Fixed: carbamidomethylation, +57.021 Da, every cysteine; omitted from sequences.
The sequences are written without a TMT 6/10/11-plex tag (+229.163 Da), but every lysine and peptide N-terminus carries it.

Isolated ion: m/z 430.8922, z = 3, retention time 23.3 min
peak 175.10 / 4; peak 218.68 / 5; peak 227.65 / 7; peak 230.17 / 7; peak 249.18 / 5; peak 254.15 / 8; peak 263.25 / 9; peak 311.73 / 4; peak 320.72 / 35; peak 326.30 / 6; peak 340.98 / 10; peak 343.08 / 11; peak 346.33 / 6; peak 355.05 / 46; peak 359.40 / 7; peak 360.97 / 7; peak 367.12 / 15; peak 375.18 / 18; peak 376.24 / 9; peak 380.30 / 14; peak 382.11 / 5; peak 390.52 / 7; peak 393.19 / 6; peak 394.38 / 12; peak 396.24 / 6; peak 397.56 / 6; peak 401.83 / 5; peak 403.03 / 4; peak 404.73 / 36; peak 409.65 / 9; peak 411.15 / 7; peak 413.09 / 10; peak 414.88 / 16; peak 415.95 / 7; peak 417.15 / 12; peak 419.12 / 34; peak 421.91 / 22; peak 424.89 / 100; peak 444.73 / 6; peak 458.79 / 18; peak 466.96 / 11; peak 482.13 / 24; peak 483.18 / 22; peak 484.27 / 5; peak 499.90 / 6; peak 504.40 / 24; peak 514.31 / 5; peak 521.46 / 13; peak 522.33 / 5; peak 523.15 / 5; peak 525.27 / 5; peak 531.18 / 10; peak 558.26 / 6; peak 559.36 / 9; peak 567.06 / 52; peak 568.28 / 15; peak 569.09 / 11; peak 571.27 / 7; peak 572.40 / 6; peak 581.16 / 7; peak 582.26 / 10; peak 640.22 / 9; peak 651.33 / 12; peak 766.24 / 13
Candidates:
- HSADFETVR [99%]
Modifications: only the fixed ones
Chemical formula: C53[13C]4H88N15[15N]O18
Theoretical neutral mass: 1289.6567 Da
Error: -1.5 ppm
Explained intensity: 37%
Bond coverage: 7 of 8
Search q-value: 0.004
Termini: one end was not made by the enzyme
Residues whose order the peaks leave open: T7-V8
Matched peaks:
175.10,y1+
375.18,y3+
504.40,y4+
651.33,y5+
326.30,y5++
766.24,y6+
419.12,y7++
367.12,b1+
525.27,b3+
263.25,b3++
640.22,b4+
320.72,b4++
394.38,b5++
458.79,b6++
424.89,parent-H2O+++

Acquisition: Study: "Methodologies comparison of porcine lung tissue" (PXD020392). The sample is from Sus scrofa domesticus. Conditions of this sample: material: lung tissue; tmt mix: control and hydrogen sulfide inhalation lung samples; fraction: fraction 4. The protease here was trypsin. Instrument and fragmentation method: Orbitrap Fusion Lumos, CID. Expect fragment mass errors of up to 0.5 m/z.